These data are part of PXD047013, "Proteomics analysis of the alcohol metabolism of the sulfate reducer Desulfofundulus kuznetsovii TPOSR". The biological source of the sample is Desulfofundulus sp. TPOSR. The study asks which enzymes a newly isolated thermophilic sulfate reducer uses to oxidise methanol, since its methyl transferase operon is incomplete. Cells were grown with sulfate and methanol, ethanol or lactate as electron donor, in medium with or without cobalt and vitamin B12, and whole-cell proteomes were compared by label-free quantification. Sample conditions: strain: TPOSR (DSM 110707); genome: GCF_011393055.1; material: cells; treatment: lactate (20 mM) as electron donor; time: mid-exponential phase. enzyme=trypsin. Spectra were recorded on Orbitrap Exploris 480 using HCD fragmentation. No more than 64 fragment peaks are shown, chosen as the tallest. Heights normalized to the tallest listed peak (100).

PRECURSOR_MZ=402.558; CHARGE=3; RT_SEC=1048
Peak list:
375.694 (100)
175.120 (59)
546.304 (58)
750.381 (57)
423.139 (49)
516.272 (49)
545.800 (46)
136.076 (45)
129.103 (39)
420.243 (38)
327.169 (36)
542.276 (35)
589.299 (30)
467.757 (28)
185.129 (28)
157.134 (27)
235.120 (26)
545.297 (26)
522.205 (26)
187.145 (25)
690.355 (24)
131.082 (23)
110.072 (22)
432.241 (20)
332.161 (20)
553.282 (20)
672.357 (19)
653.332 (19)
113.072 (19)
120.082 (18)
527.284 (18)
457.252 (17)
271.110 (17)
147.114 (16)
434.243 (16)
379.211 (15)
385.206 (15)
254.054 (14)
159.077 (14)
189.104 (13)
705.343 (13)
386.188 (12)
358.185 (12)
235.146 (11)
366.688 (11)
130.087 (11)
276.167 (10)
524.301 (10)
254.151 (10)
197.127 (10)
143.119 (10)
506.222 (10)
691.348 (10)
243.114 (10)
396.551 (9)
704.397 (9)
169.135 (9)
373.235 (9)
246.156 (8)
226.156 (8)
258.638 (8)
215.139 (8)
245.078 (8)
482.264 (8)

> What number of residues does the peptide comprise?
It has 11 residues.

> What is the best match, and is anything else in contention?
#1 GTIALPHHFGR (99%)

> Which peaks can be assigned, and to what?
110.072 imm H, 120.082 imm F, 131.082 a2+, 159.077 b2+, 175.120 y1+, 254.151 b3-H2O+, 258.638 y4++, 327.169 y5++, 375.694 y6++, 379.211 y3+, 396.551 precursor-H2O+++, 432.241 y7++, 467.757 y8++, 516.272 y4+, 524.301 y9++, 653.332 y5+, 750.381 y6+

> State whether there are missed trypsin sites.
It has none.

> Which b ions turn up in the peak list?
b2.

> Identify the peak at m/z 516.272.
m/z 516.272, ion y4+, the last 4 residues (HFGR), charge 1+.